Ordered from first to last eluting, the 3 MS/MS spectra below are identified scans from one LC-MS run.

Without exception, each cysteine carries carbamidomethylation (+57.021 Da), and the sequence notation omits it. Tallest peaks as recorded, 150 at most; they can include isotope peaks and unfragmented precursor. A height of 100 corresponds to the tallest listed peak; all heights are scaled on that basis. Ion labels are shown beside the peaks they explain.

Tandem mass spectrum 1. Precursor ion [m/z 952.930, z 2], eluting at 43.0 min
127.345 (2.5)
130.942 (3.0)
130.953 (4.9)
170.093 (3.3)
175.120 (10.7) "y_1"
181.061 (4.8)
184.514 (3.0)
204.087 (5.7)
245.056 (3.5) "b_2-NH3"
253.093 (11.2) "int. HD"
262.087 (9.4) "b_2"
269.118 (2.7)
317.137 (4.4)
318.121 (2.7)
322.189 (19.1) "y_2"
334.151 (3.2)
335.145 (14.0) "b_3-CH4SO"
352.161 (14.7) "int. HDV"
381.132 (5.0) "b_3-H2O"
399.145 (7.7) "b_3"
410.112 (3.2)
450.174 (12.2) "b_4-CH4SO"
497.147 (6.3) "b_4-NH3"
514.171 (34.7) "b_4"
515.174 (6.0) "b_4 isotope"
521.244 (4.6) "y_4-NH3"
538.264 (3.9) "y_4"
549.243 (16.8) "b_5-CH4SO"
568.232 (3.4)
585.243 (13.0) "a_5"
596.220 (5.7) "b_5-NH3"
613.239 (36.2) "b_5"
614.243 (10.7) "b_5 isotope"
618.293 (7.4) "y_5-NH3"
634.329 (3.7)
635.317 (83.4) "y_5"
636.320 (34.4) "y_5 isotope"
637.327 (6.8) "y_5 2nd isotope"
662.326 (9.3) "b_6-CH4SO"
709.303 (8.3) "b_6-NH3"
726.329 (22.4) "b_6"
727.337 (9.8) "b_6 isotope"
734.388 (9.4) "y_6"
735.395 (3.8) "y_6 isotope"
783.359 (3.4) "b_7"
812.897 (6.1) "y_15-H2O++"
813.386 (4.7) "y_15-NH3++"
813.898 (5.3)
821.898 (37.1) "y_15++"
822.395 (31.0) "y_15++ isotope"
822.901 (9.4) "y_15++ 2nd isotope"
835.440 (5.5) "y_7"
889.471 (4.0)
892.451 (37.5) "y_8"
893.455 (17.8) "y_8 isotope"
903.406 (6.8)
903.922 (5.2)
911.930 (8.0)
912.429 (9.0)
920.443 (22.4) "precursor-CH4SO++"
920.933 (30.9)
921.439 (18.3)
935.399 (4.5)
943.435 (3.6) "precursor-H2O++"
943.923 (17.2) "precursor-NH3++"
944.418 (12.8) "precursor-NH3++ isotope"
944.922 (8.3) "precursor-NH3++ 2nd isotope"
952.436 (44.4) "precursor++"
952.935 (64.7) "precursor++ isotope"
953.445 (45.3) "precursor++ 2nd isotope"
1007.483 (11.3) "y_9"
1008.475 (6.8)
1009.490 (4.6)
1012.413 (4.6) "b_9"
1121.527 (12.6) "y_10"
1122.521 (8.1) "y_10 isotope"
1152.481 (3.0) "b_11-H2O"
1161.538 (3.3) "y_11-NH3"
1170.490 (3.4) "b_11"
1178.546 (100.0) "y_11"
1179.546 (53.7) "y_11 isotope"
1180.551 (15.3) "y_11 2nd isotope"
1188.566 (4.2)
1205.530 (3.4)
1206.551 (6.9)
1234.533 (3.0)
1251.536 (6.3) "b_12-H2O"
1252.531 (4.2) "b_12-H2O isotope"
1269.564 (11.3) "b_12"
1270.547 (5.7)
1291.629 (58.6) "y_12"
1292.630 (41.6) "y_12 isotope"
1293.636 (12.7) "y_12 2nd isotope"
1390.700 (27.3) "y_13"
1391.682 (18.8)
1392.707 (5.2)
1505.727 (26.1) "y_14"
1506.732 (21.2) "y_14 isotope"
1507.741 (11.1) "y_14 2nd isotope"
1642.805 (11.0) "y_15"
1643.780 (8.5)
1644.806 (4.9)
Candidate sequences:
1. NM[+15.9949]HDVIGNDGTVPSEFR at M+1	0.99
Modified residues: oxidation on M2 | Cleavages seen: 14 of 16 | Residues whose order the peaks leave open: N1-M2, S14-E15

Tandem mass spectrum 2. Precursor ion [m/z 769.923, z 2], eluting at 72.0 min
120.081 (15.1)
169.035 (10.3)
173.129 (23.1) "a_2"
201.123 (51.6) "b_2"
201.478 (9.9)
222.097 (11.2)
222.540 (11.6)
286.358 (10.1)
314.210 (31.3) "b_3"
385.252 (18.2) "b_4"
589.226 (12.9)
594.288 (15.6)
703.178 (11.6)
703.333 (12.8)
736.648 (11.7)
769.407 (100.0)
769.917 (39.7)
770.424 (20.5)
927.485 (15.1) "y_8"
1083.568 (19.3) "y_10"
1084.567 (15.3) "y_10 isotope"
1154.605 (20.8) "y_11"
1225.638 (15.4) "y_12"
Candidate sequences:
1. SLLAAGVVEDHITTL	0.90
Modified residues: none | Cleavages seen: 5 of 14 | Residues whose order the peaks leave open: S1-L2, G6-V7, V8-L15

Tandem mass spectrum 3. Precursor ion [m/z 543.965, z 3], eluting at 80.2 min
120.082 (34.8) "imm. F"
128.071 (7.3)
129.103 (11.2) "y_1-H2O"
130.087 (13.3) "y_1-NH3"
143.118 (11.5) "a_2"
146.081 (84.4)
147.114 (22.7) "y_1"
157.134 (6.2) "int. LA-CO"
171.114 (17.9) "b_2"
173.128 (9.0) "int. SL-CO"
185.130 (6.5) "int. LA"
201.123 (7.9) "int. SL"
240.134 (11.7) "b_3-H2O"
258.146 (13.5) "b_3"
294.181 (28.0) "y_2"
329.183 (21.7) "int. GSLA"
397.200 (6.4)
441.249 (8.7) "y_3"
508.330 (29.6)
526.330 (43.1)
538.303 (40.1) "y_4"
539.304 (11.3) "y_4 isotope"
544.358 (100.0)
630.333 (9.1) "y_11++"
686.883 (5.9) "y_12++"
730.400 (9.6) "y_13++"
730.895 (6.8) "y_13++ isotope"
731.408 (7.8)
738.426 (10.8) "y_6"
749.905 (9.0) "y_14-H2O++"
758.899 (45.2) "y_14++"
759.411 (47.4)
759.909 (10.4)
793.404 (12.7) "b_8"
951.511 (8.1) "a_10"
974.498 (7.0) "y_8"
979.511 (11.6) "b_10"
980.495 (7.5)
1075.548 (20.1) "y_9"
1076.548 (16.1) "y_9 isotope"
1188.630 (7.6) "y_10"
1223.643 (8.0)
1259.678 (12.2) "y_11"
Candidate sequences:
1. IGSLAITDVSLPFFK with a sodium ion in place of a proton (+21.982 Da) (unlocalised)	0.90

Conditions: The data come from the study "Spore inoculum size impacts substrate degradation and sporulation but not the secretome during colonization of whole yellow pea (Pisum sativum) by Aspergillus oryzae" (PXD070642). Species in the dataset: Lathyrus oleraceus and Aspergillus oryzae RIB40. Recorded for this sample: material: aqueous extract of colonized pea; time: 7 days; medium: whole yellow pea (solid-state fermentation). Proteolytic enzyme: trypsin. Acquisition was done on Orbitrap Exploris 480.